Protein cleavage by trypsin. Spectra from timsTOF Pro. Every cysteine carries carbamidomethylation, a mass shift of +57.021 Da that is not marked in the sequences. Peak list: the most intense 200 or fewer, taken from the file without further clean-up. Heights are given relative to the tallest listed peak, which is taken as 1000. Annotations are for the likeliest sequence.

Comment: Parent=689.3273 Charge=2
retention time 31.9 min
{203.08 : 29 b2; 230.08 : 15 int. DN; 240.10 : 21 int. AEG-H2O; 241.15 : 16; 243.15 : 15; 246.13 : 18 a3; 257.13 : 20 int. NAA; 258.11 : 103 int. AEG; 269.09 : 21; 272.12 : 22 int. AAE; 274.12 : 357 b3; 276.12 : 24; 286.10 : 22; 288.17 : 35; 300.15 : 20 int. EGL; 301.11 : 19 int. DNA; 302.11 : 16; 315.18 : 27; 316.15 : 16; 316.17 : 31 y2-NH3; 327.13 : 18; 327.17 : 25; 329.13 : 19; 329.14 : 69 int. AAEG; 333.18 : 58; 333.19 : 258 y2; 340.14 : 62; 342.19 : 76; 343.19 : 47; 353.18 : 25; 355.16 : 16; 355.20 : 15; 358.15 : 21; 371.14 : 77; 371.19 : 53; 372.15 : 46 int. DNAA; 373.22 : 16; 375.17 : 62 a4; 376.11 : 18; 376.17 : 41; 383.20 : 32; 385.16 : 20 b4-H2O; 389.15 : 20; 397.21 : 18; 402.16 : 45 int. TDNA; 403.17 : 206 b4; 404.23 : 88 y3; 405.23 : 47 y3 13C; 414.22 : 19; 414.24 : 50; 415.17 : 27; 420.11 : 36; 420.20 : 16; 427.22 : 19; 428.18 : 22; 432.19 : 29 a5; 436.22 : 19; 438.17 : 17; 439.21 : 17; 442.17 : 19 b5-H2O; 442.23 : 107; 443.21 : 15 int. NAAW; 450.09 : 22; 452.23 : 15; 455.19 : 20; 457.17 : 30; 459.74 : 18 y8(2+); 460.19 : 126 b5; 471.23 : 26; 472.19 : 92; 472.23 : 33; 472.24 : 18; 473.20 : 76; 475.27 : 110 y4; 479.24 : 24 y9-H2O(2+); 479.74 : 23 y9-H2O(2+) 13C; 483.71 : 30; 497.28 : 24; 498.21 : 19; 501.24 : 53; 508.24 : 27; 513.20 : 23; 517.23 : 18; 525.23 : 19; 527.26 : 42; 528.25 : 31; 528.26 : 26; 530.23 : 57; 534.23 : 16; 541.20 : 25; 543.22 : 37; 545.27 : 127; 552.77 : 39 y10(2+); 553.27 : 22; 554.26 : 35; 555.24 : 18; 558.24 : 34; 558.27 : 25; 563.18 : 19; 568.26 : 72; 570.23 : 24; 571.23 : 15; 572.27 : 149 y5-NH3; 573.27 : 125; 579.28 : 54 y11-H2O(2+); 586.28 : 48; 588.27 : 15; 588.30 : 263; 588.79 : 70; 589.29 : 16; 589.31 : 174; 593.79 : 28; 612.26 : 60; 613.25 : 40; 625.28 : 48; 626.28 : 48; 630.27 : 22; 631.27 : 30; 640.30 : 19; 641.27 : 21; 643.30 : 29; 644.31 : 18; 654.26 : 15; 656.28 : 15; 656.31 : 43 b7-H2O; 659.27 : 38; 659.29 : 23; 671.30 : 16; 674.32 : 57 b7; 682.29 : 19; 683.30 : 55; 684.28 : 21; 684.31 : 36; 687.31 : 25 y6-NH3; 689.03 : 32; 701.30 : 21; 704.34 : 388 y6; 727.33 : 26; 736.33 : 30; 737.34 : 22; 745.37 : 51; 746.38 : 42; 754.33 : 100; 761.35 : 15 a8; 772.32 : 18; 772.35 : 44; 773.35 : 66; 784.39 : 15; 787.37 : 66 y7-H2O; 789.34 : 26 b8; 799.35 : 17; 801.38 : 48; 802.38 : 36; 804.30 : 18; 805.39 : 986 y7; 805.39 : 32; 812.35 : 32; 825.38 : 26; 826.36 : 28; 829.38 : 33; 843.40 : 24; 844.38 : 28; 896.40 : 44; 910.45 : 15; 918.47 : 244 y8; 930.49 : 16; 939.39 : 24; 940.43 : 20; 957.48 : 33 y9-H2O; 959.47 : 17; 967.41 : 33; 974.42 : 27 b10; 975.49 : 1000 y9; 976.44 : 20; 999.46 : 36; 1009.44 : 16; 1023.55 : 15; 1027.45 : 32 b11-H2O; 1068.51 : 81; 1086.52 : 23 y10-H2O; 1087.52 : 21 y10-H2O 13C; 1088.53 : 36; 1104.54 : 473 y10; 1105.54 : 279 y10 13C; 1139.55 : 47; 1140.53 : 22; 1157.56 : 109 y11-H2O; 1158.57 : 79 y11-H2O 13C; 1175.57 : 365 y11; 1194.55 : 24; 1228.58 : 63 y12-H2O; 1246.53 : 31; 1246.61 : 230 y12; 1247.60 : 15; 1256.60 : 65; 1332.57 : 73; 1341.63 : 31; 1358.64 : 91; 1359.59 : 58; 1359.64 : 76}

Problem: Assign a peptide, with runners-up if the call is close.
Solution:
* MAAEGLTDNAAWK | near certain

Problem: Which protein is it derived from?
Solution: Histidine--tRNA ligase (hisS, Q9A2P3), residues 459 to 471.

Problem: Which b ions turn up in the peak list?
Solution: b2, b3, b4, b5, b7, b8 and b10.

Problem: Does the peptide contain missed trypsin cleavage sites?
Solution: No, none.

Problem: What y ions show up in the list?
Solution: y2, y3, y4, y6, y7, y8, y9, y10, y11 and y12.